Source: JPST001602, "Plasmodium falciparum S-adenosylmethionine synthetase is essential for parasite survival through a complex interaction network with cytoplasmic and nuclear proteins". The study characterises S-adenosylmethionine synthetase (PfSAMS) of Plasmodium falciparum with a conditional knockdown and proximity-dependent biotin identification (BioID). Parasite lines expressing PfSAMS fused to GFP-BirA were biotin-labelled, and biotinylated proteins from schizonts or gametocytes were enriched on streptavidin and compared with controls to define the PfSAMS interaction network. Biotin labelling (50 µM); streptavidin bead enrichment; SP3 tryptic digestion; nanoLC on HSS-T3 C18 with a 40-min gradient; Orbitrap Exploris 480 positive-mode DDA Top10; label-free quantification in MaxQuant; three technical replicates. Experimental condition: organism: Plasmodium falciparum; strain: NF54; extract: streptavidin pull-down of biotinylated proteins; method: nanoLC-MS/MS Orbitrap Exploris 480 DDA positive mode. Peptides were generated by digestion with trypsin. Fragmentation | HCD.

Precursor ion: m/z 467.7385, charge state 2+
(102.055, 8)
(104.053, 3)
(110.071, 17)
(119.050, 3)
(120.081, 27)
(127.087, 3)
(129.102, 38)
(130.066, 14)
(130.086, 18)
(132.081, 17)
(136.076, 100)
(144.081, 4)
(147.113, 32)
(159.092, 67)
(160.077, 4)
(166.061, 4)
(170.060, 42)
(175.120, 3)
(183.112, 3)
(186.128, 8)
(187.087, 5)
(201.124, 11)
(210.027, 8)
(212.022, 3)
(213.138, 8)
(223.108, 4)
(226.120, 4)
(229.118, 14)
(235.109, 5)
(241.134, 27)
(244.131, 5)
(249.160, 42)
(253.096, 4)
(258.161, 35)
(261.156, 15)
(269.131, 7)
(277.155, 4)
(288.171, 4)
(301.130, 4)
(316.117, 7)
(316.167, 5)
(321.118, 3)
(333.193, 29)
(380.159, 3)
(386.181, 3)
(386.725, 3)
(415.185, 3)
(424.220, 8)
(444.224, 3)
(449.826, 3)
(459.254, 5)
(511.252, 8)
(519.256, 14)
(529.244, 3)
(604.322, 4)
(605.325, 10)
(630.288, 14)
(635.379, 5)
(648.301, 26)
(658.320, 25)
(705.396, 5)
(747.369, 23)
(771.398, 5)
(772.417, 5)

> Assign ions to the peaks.
y1 +K 147.113
y2 +N 261.156
y5 +FSY 658.320
y6 +I 771.398
b2 +YI 277.155
b3 +F 424.220
b4 +S 511.252
y1-H2O 129.102
y1-NH3 130.086
y2-NH3 244.131
a2 249.160
imm. F 120.081
imm. Y 136.076

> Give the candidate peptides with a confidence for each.
YIFSYNK
Match probability: 99%